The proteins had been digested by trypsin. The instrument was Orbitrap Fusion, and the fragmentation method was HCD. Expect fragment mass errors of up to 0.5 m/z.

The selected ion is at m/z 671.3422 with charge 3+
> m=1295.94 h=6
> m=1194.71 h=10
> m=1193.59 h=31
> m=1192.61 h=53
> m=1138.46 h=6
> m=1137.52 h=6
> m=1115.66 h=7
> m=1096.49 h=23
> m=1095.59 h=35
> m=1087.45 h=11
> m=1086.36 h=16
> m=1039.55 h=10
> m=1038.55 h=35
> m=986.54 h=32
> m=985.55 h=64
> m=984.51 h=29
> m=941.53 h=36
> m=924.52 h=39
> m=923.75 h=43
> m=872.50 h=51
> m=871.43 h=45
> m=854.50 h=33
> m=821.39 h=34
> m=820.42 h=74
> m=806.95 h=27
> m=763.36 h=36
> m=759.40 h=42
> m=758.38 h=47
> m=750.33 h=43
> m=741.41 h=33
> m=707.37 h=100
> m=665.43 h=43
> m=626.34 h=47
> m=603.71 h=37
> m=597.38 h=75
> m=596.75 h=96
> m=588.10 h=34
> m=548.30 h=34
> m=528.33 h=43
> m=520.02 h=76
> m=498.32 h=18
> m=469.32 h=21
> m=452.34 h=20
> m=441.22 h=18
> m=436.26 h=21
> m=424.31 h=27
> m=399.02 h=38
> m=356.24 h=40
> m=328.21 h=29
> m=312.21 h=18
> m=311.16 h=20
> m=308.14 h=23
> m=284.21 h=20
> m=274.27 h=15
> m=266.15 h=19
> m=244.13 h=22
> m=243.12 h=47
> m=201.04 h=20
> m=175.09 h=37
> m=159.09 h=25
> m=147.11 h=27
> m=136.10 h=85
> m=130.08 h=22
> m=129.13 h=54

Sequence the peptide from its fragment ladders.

The precursor appears at m/z 671.3422 with charge 3+; its neutral mass is 2011.005 Da.

With water plus a proton (19.018) as the starting point, the y ladder from the C-terminus reads:
y1 175.09: +156.07 = R
y2 312.21: +137.12 = H
y3 498.32: +186.11 = W
y4 626.34: +128.02 = K/Q
y5 741.41: +115.07 = D
y6 854.50: +113.09 = L/I
y7 941.53: +87.03 = S
y8 1038.55: +97.02 = P
y9 1095.59: +57.04 = G
y10 1192.61: +97.02 = P
From: last y ion; to: whole peptide (MH+); difference: 819.40 = a gap that this step does not resolve

From a start of one proton (1.007), the b ions read from the N-terminal end:
b 308.14: +307.13 = a gap that this step does not resolve
b 436.26: +128.12 = K/Q
b 707.37: +271.11 = a gap that could be D + R
b 820.42: +113.05 = L/I

These steps get as far as [307.13 Da](K/Q)[271.11 Da]LPGPSLD(K/Q)WHR, leaving the gaps open. Any L could be I.

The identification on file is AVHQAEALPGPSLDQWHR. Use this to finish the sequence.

- AVH: calculated 307.164, observed 307.13
- AEA: calculated 271.117, observed 271.11
The peptide's calculated mass is 2011.002 Da.

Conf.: high, 99%
Explained peaks: 159.09 (immonium W), 175.09 (y1), 308.14 (b3), 312.21 (y2), 436.26 (b4), 498.32 (y3), 520.02 (y8++), 548.30 (y9++), 596.75 (y10++), 626.34 (y4), 665.43 (p-H2O+++), 707.37 (b7), 741.41 (y5), 758.38 (b15++), 820.42 (b8), 821.39 (b8 isotope), 854.50 (y6), 941.53 (y7), 1038.55 (y8), 1039.55 (y8 isotope), 1095.59 (y9), 1096.49 (y9 isotope), 1192.61 (y10), 1193.59 (y10 isotope)